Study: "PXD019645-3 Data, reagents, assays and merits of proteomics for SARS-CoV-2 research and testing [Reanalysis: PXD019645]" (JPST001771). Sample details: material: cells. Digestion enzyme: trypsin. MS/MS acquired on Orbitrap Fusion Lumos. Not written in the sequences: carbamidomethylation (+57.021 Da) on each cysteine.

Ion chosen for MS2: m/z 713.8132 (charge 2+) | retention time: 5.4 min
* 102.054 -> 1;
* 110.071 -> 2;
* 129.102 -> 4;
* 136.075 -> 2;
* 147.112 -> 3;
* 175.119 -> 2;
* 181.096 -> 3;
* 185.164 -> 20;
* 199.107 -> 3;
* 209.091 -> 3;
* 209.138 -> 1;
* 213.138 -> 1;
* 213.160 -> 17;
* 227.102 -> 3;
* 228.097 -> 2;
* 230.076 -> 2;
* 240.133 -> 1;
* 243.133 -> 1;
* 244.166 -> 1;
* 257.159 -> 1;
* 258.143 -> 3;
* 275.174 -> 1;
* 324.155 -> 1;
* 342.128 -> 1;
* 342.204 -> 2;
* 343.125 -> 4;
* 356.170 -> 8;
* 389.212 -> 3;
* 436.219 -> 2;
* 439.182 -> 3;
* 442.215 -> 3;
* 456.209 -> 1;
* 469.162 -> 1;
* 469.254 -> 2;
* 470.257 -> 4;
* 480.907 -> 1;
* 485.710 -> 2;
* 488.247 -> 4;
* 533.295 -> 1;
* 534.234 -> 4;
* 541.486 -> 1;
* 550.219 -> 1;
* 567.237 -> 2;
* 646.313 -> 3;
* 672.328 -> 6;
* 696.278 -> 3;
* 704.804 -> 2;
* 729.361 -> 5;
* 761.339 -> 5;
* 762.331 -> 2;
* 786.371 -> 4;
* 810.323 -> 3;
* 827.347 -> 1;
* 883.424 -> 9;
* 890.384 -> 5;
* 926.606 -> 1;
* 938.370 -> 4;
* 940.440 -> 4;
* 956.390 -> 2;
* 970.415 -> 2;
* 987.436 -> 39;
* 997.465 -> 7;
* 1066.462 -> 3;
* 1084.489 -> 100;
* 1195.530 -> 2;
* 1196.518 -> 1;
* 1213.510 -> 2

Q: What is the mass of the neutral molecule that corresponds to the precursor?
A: Result 1425.612 Da; calc: (m/z − 1.00728) × 2.

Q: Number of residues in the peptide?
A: 15 residues in total.

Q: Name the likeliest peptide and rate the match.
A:
1. [+42.0106]-ANDSGGPGGPSPSER [0.99]

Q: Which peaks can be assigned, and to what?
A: imm. E (102.054), y1 (175.119), b2 (228.097), internal-ND (230.076), b3 (343.125), y7-H2O++ (356.170), y9++ (442.215), b5-H2O (469.162), y4 (488.247), y12-NH3++ (534.234), y6 (672.328), precursor-H2O++ (704.804), y8 (786.371), y9 (883.424), y10 (940.440), y11 (997.465), y12 (1084.489)

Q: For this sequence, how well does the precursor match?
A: That is an error of -0.1 ppm, since the calculated m/z is 713.8133.